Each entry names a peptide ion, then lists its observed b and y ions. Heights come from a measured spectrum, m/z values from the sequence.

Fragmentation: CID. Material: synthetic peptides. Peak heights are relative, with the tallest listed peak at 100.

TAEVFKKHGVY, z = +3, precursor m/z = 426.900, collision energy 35
173.09	11	b2
182.08	7	y1
302.13	2	b3
366.21	3	y6++
439.75	4	y7++
475.23	3	y4
489.28	12	y8++
548.27	3	b5
549.31	13	b10++
553.80	100	y9++
589.32	30	y10++
603.32	2	y5

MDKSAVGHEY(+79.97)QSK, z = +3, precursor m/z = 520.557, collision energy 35
234.14	2	y2
247.07	7	b2
303.12	1	y4++
362.20	2	y3
375.17	3	b3
413.70	8	b8++
436.17	15	y6++
462.20	4	b4
464.68	23	y7++
478.22	13	b9++
514.22	100	y8++
533.24	1	b5
549.73	14	y9++
593.25	79	y10++
599.73	5	b10++
605.23	14	y4
632.31	8	b6
657.30	75	y11++
663.76	12	b11++
689.33	8	b7
707.28	8	b12++
714.81	78	y12++
734.28	20	y5
826.39	2	b8
871.33	2	y6
928.36	5	y7
1098.46	1	y9

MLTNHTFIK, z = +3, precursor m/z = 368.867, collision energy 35
245.13	12	b2
299.14	1	b5++
380.21	2	y6++
423.20	2	b7++
430.73	100	y7++
479.74	4	b8++
487.28	99	y8++
508.31	2	y4

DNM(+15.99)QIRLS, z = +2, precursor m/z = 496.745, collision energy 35
219.13	13	y2
230.08	6	b2
244.66	3	y4++
375.24	82	y3
377.11	9	b3
382.21	30	y6++
387.68	39	b6++
439.23	28	y7++
444.22	100	b7++
488.32	85	y4
505.17	8	b4
616.38	25	y5
618.26	42	b5
763.41	16	y6
774.36	34	b6
887.44	7	b7

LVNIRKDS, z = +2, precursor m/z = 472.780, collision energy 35
213.16	16	b2
221.08	2	y2
327.20	7	b3
349.17	4	y3
362.75	2	b6++
366.70	60	y6++
416.24	46	y7++
420.26	100	b7++
440.29	4	b4
505.27	11	y4
596.39	5	b5
618.36	12	y5
724.48	8	b6
732.40	83	y6
831.47	5	y7

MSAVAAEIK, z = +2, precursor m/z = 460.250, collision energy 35
147.11	9	y1
219.08	35	b2
260.20	23	y2
290.12	21	b3
315.69	2	y6++
351.21	5	y7++
389.19	44	b4
394.73	3	y8++
531.31	97	y5
630.38	45	y6
660.30	9	b7
701.42	100	y7
773.39	10	b8
788.45	69	y8

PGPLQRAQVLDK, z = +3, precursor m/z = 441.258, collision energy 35
147.11	4	y1
155.08	4	b2
262.14	3	y2
325.19	1	b6++
337.20	2	y6++
365.22	1	b4
375.22	2	y3
415.25	2	y7++
424.74	7	b8++
474.29	15	y4
479.28	11	y8++
530.82	4	b10++
535.82	7	y9++
584.35	100	y10++
588.33	33	b11++
612.86	51	y11++
673.39	1	y6

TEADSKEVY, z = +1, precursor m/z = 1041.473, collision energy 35
417.16	3	b4
504.19	6	b5
538.29	3	y4
625.32	10	y5
632.29	11	b6
740.35	3	y6
761.33	41	b7
811.38	9	y7
860.40	100	b8